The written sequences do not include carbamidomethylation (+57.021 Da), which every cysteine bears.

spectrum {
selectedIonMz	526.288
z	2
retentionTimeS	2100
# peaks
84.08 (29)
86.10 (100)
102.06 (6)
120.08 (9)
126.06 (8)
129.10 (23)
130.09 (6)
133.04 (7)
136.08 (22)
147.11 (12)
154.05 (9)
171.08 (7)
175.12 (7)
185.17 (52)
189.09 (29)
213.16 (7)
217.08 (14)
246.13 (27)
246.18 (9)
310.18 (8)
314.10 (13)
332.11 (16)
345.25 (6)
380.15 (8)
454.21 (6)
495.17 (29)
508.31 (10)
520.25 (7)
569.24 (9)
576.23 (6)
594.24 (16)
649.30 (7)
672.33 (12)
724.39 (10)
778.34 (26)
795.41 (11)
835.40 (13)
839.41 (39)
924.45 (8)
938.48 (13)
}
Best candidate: IVDSEYVVK
Est. probability: 0.99
Modified residues: none
Calculated monoisotopic mass: 1050.5597 Da
Intensity explained: 70%
Bond coverage: 7 of 8
Measured neutral mass: 1050.561 Da
Order not fixed by the main ion series: S4-E5
Explained peaks:
| m/z | ion |
|---|---|
| 147.11 | y1 |
| 246.18 | y2 |
| 345.25 | y3 |
| 508.31 | y4 |
| 724.39 | y6 |
| 839.41 | y7 |
| 938.48 | y8 |
| 213.16 | b2 |
| 129.10 | y1-H2O |
| 130.09 | y1-NH3 |
| 310.18 | b3-H2O |
| 185.17 | a2 |
| 189.09 | int(SE-CO) |
| 217.08 | int(SE) |
| 314.10 | int(DSE-H2O) |
| 332.11 | int(DSE) |
| 380.15 | int(SEY) |
| 495.17 | int(DSEY) |
| 84.08 | Imm-K-NH3 |
| 86.10 | Imm-L/I |
| 102.06 | Imm-E |
| 136.08 | Imm-Y |

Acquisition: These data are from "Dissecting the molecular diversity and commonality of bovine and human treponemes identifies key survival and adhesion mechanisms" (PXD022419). Sample details: organism: Treponema phagedenis; material: cell pellet. The protease here was trypsin. Mass spectrometer used: Q Exactive.